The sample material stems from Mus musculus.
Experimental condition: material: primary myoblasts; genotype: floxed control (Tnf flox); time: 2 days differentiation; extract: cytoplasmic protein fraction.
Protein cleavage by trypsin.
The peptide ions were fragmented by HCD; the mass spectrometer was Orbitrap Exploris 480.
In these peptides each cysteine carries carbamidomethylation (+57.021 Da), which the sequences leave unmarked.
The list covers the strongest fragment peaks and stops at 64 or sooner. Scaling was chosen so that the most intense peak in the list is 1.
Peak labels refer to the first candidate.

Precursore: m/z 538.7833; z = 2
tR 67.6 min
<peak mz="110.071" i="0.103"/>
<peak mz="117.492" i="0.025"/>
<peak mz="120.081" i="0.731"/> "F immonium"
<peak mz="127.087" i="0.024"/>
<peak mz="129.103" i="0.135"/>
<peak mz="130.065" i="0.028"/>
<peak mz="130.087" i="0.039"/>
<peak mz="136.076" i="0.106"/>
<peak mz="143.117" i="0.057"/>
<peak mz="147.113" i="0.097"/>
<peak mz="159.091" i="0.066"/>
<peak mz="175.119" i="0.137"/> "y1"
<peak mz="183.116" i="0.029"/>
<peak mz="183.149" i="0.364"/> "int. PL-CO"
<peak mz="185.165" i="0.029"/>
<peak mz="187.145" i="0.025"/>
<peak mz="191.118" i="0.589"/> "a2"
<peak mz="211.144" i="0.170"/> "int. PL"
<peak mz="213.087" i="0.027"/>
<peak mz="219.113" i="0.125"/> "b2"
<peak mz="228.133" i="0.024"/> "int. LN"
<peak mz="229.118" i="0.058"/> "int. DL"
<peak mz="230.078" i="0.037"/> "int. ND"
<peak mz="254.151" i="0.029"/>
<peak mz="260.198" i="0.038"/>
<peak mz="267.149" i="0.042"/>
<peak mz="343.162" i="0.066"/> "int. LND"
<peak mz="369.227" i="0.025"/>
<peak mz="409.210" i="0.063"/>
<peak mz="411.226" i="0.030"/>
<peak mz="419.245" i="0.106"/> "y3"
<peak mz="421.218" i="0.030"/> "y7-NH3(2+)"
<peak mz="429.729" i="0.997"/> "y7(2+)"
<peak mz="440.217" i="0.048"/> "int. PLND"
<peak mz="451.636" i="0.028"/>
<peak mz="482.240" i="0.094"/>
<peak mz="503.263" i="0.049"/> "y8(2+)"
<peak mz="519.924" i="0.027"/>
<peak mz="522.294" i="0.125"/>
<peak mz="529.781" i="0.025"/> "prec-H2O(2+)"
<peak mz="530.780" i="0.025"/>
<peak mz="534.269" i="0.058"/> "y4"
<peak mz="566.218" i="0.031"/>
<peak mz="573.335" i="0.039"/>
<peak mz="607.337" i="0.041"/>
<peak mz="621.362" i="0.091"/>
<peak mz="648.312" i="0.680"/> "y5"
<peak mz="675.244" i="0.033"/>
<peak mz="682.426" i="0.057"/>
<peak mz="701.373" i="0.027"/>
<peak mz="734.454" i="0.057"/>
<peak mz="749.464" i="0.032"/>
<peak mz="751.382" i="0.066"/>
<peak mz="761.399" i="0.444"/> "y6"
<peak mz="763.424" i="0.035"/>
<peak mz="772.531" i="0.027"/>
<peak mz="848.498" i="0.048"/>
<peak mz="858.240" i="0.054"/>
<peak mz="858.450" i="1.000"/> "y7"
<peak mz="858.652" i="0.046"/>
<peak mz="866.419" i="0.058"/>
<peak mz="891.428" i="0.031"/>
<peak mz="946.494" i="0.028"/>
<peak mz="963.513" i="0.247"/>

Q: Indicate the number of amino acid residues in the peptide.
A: 9 residues.

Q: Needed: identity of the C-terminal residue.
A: Arginine, written R.

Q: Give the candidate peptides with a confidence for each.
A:
1) AFPLNDLMR (confidence 99%)

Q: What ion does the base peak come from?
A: m/z 858.450 = y7; the last 7 residues (PLNDLMR), charge 1+.

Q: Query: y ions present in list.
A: y1, y3, y4, y5, y6, y7 and y8.